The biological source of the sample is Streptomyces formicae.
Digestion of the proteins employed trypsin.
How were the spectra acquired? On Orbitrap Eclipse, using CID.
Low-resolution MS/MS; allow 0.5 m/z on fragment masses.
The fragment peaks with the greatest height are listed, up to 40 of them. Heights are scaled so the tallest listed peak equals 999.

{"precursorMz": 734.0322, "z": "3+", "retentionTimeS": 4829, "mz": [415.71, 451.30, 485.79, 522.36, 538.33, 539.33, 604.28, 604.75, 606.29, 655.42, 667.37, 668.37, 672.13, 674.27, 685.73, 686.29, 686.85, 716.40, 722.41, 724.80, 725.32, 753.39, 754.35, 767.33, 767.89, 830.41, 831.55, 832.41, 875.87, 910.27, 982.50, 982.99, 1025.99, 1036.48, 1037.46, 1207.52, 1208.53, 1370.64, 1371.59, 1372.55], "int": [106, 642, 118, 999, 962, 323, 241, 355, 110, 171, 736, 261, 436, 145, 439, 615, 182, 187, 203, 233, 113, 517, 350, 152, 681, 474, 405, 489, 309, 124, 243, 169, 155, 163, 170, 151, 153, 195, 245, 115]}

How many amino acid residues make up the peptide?
Length: 14 residues.

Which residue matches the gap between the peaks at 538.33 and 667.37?
The spacing of 129.04 matches glutamate (E), whose residue mass is 129.04.

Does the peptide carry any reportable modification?
Yes, record a TMTpro tag on the N-terminus and a TMTpro tag on K14.

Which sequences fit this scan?
1) [+304.2071]-DWFPDAGGGYYESK[+304.2071] | very high

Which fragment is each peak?
  538.33 y2
  667.37 y3
  451.30 y1
  686.29 b10^2+
  753.39 b3
  830.41 y4
  604.75 b9^2+
  539.33 y2 isotope
  875.87 b13^2+
  668.37 y3 isotope
  724.80 y11^2+
  1370.64 b10
  1036.48 b6
  767.33 b11^2+
  1207.52 b9
  725.32 a3
  606.29 b2
  415.71 y4^2+

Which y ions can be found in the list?
y1, y2, y3, y4 and y11.

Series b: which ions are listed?
b2, b3, b6, b9, b10, b11 and b13.